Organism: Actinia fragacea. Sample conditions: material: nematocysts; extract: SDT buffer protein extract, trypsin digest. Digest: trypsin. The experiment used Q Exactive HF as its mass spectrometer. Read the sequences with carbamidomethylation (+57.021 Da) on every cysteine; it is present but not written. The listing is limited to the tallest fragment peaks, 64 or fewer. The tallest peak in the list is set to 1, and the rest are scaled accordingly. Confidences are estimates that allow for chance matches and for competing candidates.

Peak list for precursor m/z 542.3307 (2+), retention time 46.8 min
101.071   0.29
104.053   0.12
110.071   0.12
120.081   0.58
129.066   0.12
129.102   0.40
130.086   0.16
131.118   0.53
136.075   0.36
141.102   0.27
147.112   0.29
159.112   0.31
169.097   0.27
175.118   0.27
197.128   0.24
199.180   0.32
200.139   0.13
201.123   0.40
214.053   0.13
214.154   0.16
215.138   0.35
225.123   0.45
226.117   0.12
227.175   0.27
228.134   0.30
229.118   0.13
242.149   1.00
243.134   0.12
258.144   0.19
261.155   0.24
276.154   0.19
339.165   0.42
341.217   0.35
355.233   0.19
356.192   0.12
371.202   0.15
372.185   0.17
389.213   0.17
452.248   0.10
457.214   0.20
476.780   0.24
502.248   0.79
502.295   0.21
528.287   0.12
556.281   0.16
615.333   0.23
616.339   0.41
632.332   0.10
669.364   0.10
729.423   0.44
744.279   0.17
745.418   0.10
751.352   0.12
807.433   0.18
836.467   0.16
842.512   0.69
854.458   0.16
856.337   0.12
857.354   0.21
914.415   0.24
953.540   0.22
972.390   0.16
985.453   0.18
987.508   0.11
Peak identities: 147.112 y1 +K, 261.155 y2 +N, 389.213 y3 +Q, 502.295 y4 +L, 616.339 y5 +N, 729.423 y6 +L, 842.512 y7 +L, 242.149 b2 +IQ, 355.233 b3 +L, 129.102 y1-H2O, 130.086 y1-NH3, 371.202 y3-H2O, 372.185 y3-NH3, 953.540 y8-NH3, 225.123 b2-NH3, 214.154 a2, 341.217 int LLN, 356.192 int NLQ, 101.071 Q immonium
Match: IQLLNLQNK [firm, 99%]
Modifications: none | Elemental formula: C48H86N14O14 | Theoretical neutral mass: 1082.6448 Da | Precursor error: +1.9 ppm | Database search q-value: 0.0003 | Protein match: Alpha-soluble NSF attachment protein-like (LOC116298444, A0A6P8IBE6) | Position in protein: 71-79